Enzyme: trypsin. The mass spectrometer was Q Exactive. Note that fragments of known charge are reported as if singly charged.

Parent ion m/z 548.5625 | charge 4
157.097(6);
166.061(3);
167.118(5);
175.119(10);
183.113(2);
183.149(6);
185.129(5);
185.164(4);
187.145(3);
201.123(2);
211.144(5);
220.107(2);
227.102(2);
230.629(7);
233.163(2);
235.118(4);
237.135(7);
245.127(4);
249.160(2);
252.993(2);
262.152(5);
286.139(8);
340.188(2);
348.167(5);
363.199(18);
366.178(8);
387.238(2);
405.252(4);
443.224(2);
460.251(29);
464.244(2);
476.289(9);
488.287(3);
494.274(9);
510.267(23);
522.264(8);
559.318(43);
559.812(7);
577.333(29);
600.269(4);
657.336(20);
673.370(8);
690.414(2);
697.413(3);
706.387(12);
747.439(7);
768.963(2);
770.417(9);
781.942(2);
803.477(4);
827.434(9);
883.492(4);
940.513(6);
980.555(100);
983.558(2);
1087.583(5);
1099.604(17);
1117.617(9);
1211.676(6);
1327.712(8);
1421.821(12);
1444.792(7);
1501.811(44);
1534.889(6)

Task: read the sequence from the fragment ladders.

Neutral mass 2190.221 Da (precursor m/z 548.5625, 4+).

We read the y series from the C-terminus, starting from water plus a proton (19.018):
y1 175.119: +156.101 = R
y2 262.152: +87.033 = S
y3 363.199: +101.047 = T
y4 510.267: +147.068 = F
y5 657.336: +147.069 = F
y6 770.417: +113.081 = L/I
y7 883.492: +113.075 = L/I
y8 980.555: +97.063 = P
y9 1117.617: +137.062 = H
y 1444.792: +327.175 = a stretch that the mass alone does not identify
y 1501.811: +57.019 = G
MH+ exceeds the last y ion by 689.42, corresponding to a stretch that the mass alone does not identify

We read the b series from the N-terminus, starting from a proton (1.007):
b 405.252: +404.245 = a stretch that the mass alone does not identify
b 476.289: +71.037 = A
b 577.333: +101.044 = T
b 690.414: +113.081 = L/I
b 747.439: +57.025 = G
b 1211.676: +464.237 = a stretch that the mass alone does not identify
b 1421.821: +210.145 = possibly L/I + P
b 1534.889: +113.068 = L/I

Result: {404.245}ATLG{327.175}HPLLFFTSR, incomplete where a mass is shown. L stands for leucine or isoleucine, which have the same mass.

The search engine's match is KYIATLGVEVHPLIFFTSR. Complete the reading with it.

404.245 Da is KYI, whose residues add up to 404.242.
327.175 Da is VEV, whose residues add up to 327.179.
Its calculated mass is 2190.220 Da, and the precursor gives 2190.221.

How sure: high
Assignments: GV internal = 157.097, y1 = 175.119, PL-CO internal = 183.149, IA internal = 185.129, PL internal = 211.144, HP internal = 235.118, VH internal = 237.135, y2-NH3 = 245.127, y2 = 262.152, GVE internal = 286.139, EVH-H2O internal = 348.167, y3 = 363.199, EVH internal = 366.178, b3-H2O = 387.238, b3 = 405.252, b4 = 476.289, b9++ = 488.287, y4 = 510.267, y9++ = 559.318, b5 = 577.333, y5 = 657.336, y11++ = 673.370, b6 = 690.414, b7 = 747.439, y6 = 770.417, y7 = 883.492, y8 = 980.555, y9-H2O = 1099.604, y9 = 1117.617, b11 = 1211.676, y11-H2O = 1327.712, b13 = 1421.821, y12 = 1444.792, y13 = 1501.811, b14 = 1534.889